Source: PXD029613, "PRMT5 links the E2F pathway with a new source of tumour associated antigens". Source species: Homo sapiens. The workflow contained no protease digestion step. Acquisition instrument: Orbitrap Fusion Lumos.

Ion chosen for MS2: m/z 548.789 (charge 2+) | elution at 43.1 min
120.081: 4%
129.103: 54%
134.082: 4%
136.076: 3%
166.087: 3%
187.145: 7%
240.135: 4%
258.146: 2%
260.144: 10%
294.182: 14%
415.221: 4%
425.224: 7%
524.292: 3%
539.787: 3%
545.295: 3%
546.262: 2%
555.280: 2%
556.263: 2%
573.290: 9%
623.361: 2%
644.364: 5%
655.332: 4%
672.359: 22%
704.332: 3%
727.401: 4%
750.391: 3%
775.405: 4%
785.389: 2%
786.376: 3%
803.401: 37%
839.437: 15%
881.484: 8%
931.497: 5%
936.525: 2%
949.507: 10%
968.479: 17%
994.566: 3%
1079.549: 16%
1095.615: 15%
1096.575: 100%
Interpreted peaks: 1096.575 p; 803.401 b7; 672.359 b6; 968.479 y8; 839.437 y7; 294.182 y2; 573.290 b5; 425.224 y3; 644.364 a6; 931.497 b8; 240.135 b2-H2O; 775.405 a7; 415.221 internal-SEVV; 655.332 b6-NH3; 120.081 Imm-F; 545.295 a5; 166.087 y1; 539.787 p-H2O++; 524.292 y4; 786.376 b7-NH3; 556.263 b5-NH3; 785.389 b7-H2O; 258.146 b2; 623.361 y5; 555.280 b5-H2O
Likeliest peptide: KESEVVMKF, firm, 99%
Mods: none
Chemical formula: C49H81N11O15S
Bond coverage: 7 of 8
From protein: ATP-binding cassette sub-family F member 3 (ABCF3, Q9NUQ8)
Species: Homo sapiens
Precursor neutral mass: 1095.563 Da